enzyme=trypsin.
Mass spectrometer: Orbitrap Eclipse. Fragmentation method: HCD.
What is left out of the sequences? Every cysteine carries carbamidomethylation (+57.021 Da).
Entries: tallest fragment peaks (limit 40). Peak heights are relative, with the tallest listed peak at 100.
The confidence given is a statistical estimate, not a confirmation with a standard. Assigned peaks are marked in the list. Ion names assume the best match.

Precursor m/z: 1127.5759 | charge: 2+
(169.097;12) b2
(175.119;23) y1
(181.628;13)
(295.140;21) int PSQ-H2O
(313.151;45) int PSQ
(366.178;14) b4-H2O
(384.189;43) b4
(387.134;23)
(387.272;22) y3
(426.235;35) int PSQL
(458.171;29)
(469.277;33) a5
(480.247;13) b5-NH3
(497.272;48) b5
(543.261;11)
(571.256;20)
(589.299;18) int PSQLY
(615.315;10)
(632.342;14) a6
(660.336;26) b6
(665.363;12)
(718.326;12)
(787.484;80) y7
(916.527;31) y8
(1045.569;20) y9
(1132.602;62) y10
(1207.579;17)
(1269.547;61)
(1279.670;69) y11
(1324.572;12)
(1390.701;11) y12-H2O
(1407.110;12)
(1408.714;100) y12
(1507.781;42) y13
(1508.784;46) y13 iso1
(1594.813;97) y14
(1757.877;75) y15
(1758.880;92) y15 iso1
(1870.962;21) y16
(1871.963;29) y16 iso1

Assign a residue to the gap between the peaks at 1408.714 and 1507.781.
The gap amounts to 99.067; the matching residue is valine (V) at residue mass 99.068.

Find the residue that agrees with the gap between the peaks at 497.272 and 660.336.
The residue matching the gap of 163.064 is tyrosine (Y), residue mass 163.063.

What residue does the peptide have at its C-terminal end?
Arginine [R].

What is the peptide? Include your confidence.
{"APSQLYSVEFSEEPFGVIVR": "almost certain, 99%"}

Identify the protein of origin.
Lysosomal alpha-glucosidase (A0A8C2QK49), residues 200 to 219; number of other genes with the same peptide: 1.

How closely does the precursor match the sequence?
Using the theoretical m/z of 1127.5732, one obtains an error of +2.4 ppm.